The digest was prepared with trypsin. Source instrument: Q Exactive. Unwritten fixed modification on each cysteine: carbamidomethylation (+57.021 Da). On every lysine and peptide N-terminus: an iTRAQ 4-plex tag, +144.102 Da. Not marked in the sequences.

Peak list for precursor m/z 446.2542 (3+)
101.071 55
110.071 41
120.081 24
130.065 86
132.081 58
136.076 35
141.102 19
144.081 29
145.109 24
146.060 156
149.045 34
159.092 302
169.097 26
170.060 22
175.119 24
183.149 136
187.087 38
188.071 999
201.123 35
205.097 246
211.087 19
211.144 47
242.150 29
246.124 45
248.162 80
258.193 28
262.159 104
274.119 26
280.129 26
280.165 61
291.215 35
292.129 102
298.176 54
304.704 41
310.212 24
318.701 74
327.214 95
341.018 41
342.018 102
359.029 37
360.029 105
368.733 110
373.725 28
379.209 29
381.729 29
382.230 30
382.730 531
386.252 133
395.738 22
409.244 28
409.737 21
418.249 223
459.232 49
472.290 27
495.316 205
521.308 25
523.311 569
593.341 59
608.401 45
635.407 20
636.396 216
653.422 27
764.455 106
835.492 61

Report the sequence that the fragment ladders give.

The precursor's neutral mass is 1335.741 Da, given m/z 446.2542 and charge 3+.

Take a proton (1.007) as the start and read the b series from the N-terminus:
b1 258.193: +257.186 = L/I with the terminal +144.10
b2 386.252: +128.059 = Q
b3 523.311: +137.059 = H
b4 636.396: +113.085 = L/I
b5 764.455: +128.059 = Q
b6 835.492: +71.037 = A
From the last b ion up to MH+ less water: 483.25 = an unread stretch

Sequence with mass gaps: LQHLQA[gap 483.25]. Each L may be isoleucine.

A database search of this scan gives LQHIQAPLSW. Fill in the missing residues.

483.25 Da is PLSW, whose residues add up to 483.248.
Whole peptide: calculated 1335.742 Da, measured 1335.741.

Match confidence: confident
Peak labels: immonium Q 101.071, immonium H 110.071, AP-CO internal 141.102, intact tag 145.109, immonium W 159.092, AP internal 169.097, PL-CO internal 183.149, y1-H2O 187.087, LS internal 201.123, y1 205.097, PL internal 211.144, IQ internal 242.150, b1 258.193, b3++ 262.159, y2-H2O 274.119, PLS-H2O internal 280.165, y2 292.129, PLS internal 298.176, b4++ 318.701, b5-H2O++ 373.725, QHI internal 379.209, b5++ 382.730, b2 386.252, b6-H2O++ 409.244, b6-NH3++ 409.737, b6++ 418.249, a3 495.316, b3 523.311, a4 608.401, b4 636.396, b5 764.455, b6 835.492